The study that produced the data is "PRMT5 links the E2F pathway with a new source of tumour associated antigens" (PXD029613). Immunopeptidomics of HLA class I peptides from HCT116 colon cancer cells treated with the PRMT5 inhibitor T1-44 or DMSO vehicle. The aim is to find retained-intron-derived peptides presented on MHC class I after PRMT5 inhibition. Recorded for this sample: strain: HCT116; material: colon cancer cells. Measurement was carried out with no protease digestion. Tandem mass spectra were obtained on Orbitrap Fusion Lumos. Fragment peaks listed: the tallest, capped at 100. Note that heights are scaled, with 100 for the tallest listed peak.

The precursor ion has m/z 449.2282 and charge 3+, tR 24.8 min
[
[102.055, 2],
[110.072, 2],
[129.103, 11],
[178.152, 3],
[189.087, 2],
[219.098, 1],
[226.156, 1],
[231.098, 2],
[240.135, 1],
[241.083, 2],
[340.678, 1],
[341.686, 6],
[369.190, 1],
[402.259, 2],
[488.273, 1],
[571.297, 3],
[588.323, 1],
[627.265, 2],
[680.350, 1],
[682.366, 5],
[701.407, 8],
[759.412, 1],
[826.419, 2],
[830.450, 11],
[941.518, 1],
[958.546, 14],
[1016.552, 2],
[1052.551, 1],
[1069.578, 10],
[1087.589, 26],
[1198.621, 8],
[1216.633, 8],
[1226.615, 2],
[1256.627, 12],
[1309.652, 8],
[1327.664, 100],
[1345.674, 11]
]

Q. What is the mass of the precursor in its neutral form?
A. Mass (neutral) 1344.663 Da, computed as (m/z − 1.00728) × 3.

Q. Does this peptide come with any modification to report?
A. No, there is none to report.

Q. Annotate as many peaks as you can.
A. y3 +RRA 402.259 | y5 +GE 588.323 | y6 +L 701.407 | y7 +E 830.450 | y8 +K 958.546 | y9 +E 1087.589 | y10 +E 1216.633 | b10 1256.627 | y5-17 571.297 | y8-17 941.518 | y9-18 1069.578 | y10-18 1198.621 | b2-18 241.083 | b5-18 627.265 | a1 102.055 | a2 231.098 | p 1345.674

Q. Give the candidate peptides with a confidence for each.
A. EEEKELGERRA (very high)

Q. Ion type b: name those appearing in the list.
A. b10.